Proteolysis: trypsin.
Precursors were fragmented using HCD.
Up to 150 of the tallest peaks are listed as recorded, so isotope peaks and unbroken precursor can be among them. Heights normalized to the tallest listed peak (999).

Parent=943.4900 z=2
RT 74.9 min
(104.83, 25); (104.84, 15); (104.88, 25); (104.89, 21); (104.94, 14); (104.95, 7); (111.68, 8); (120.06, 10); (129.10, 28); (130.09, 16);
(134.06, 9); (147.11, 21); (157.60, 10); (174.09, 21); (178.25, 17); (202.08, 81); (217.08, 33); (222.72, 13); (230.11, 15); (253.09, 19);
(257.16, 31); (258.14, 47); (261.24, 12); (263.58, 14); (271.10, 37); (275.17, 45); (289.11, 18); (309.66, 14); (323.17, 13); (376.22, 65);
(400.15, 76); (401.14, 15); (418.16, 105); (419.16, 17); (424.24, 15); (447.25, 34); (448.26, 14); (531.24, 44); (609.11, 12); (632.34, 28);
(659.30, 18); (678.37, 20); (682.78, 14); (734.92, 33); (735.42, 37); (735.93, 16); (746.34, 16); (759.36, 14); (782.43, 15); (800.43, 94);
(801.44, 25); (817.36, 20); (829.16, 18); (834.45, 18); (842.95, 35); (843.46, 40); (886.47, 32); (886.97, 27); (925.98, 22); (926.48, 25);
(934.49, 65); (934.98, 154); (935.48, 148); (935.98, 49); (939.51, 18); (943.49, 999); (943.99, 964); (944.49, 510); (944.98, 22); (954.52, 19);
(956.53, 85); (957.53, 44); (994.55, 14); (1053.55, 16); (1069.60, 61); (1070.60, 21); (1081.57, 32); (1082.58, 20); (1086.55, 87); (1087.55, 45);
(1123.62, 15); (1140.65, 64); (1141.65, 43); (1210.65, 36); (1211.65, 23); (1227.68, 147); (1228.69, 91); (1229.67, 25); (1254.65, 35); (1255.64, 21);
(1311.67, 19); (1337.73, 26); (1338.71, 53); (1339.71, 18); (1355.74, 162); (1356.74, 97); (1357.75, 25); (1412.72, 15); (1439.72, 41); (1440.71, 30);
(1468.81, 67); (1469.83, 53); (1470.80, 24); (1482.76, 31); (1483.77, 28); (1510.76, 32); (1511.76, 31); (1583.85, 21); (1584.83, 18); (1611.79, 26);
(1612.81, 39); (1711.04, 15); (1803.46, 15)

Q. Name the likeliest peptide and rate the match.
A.
  NSSEIQSAIRPAGQATQK, 0.99

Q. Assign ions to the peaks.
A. 129.10 -> y_1-H2O, 130.09 -> y_1-NH3, 147.11 -> y_1, 174.09 -> a_2, 202.08 -> b_2, 217.08 -> SE internal, 230.11 -> TQ internal, 257.16 -> y_2-H2O, 258.14 -> y_2-NH3, 271.10 -> b_3-H2O, 275.17 -> y_2, 289.11 -> b_3, 376.22 -> y_3, 400.15 -> b_4-H2O, 418.16 -> b_4, 419.16 -> b_4+i, 447.25 -> y_4, 448.26 -> y_4+i, 531.24 -> b_5, 632.34 -> y_6, 659.30 -> b_6, 678.37 -> y_13(2+), 734.92 -> y_14(2+), 735.42 -> y_14(2+)+i, 746.34 -> b_7, 800.43 -> y_8, 801.44 -> y_8+i, 817.36 -> b_8, 834.45 -> y_16-NH3(2+), 842.95 -> y_16(2+), 843.46 -> y_16(2+)+i, 886.47 -> y_17(2+), 886.97 -> y_17(2+)+i, 934.49 -> parent-H2O(2+), 934.98 -> parent-NH3(2+), 935.48 -> parent-NH3(2+)+i, 935.98 -> parent-NH3(2+)+2i, 939.51 -> y_9-NH3, 943.49 -> parent(2+), 943.99 -> parent(2+)+i, 944.49 -> parent(2+)+2i, 956.53 -> y_9, 957.53 -> y_9+i, 1069.60 -> y_10, 1070.60 -> y_10+i, 1086.55 -> b_10, 1087.55 -> b_10+i, 1123.62 -> y_11-NH3, 1140.65 -> y_11, 1141.65 -> y_11+i, 1210.65 -> y_12-NH3, 1211.65 -> y_12-NH3+i, 1227.68 -> y_12, 1228.69 -> y_12+i, 1254.65 -> b_12, 1255.64 -> b_12+i, 1311.67 -> b_13, 1337.73 -> y_13-H2O, 1338.71 -> y_13-NH3, 1339.71 -> y_13-NH3+i, 1355.74 -> y_13, 1356.74 -> y_13+i, 1357.75 -> y_13+2i, 1439.72 -> b_14, 1440.71 -> b_14+i, 1468.81 -> y_14, 1469.83 -> y_14+i, 1482.76 -> a_15, 1483.77 -> a_15+i, 1510.76 -> b_15, 1511.76 -> b_15+i, 1611.79 -> b_16

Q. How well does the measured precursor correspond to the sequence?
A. By calculation the m/z is 943.4900, which means an error of +0.1 ppm.

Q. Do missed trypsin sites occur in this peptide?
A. No, none.

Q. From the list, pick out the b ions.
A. b2, b3, b4, b5, b6, b7, b8, b10, b12, b13, b14, b15 and b16.